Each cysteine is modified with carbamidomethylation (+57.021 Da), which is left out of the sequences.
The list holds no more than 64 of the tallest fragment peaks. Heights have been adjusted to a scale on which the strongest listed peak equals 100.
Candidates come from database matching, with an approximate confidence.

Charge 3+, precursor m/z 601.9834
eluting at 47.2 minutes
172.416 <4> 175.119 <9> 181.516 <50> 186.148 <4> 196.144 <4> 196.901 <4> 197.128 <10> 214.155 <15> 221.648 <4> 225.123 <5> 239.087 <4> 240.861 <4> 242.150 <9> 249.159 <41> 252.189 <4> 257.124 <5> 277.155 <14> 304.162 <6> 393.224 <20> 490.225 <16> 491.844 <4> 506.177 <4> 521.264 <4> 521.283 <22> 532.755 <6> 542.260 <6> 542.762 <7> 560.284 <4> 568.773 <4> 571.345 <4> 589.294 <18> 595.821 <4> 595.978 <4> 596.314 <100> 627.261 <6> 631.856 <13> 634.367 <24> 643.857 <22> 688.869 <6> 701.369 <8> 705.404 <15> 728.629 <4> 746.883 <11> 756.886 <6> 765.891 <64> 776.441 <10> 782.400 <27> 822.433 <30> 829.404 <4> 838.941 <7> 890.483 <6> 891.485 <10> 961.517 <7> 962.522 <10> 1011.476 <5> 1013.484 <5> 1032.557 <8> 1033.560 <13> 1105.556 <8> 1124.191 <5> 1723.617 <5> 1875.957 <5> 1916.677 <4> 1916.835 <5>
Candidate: QLADDTKAANAALQAFR, 99%
PTMs: none | Error: +0.5 ppm | Matched intensity: 23% | Backbone bonds with an ion: 11 of 16 | Measured neutral mass: 1802.928 Da
Explained peaks:
175.119,y1
214.155,a2
225.123,b2-NH3
242.150,b2
257.124,int(AAN)
393.224,y3
521.283,y4
595.978,prec-H2O(3+)
627.261,b6-NH3
634.367,y5
688.869,y13(2+)
705.404,y6
776.441,y7
890.483,y8
961.517,y9
1011.476,b10-NH3
1032.557,y10

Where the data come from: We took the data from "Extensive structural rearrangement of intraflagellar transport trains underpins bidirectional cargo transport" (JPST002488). The sample originates from Chlamydomonas reinhardtii. Conditions of this sample: strain: CC-4422 (dhc1b-3, mt+); genotype: dhc1b-3 temperature-sensitive dynein-2 heavy chain mutant; material: cilia; treatment: 34 °C for 10 hours, in situ DSSO cross-linking; medium: Tris-acetate-phosphate (TAP); extract: DSSO cross-linked peptides, size exclusion chromatography fraction; fraction: SEC C4. Digestion enzyme: trypsin. Tandem mass spectra were obtained on Orbitrap Eclipse.